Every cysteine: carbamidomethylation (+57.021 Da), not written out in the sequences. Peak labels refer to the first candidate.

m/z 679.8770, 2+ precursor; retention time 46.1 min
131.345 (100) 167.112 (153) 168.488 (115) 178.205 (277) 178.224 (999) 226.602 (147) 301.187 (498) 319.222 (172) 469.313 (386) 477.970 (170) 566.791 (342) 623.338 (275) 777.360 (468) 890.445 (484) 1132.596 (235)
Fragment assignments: y3 at 301.187 | y9 at 890.445 | y8 at 777.360 | b3 at 469.313 | y10(2+) at 566.791 | y11(2+) at 623.338 | y10 at 1132.596
Sequence: LLK[GG]ITGCASPGK (high, 90%)
Mods: a diglycine remnant of ubiquitin on K3 | Elemental formula: C58H103N17O18S | Matched intensity: 56% | Backbone bonds with an ion: 5 of 11 | Protein's organism: Homo sapiens | Observed mass: 1357.739 Da

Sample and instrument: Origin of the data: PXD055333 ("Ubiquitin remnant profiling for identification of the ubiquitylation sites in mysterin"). Taxonomy: Homo sapiens. Sample details: strain: HEK293T; material: cells; genotype: mysterin RING finger and RZ finger mutant (H4014N/H4509A) overexpression; extract: K-ε-GG ubiquitin remnant peptide enrichment. Proteins were proteolysed with trypsin. Instrument: Orbitrap Fusion Lumos, HCD.